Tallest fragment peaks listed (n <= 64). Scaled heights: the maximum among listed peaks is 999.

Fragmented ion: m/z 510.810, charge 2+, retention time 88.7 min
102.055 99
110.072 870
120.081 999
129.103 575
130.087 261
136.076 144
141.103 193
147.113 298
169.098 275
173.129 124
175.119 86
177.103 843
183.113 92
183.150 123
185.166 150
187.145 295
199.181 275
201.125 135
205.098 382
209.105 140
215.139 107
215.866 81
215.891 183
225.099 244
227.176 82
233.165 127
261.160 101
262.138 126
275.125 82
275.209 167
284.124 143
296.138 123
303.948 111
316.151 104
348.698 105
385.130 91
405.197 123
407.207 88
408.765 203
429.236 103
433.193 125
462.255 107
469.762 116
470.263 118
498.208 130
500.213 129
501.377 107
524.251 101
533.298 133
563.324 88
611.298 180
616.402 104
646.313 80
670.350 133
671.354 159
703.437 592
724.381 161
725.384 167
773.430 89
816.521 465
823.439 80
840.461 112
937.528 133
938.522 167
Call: GFLSDLLKK
Est. probability: 99%
Mods: none
Monoisotopic mass: 1019.6015 Da
Bonds covered: 6 of 8
Protein match: Calretinin (Calb2, Q08331)
Location: 134-142
Taxon: Mus musculus
Order taken from the database: G1-F2
Fragment matches:
mz,ion
120.081,immonium F
129.103,y1-H2O
130.087,y1-NH3
147.113,y1
177.103,a2
205.098,b2
275.209,y2
316.151,internal-LSD
408.765,y7^2
429.236,internal-LSDL
501.377,y4
616.402,y5
703.437,y6
816.521,y7
Likely co-fragmented peptide: LLSHC(+57.02)LLVTLASHHPADFTPAVHASLDK, charge 6, m/z 509.27; its peaks: b2 227.176, y2 262.138, y4 462.255, y5 533.298, b5 611.298, y6 670.350, b6 724.381, y8 840.461

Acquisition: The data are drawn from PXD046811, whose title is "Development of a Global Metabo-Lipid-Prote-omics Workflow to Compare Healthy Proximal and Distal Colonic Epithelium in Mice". The sample was obtained from Mus musculus. The sample: genotype: wild type; health: healthy. Digestion: trypsin. Note that the data were acquired on Q Exactive HF-X with HCD fragmentation.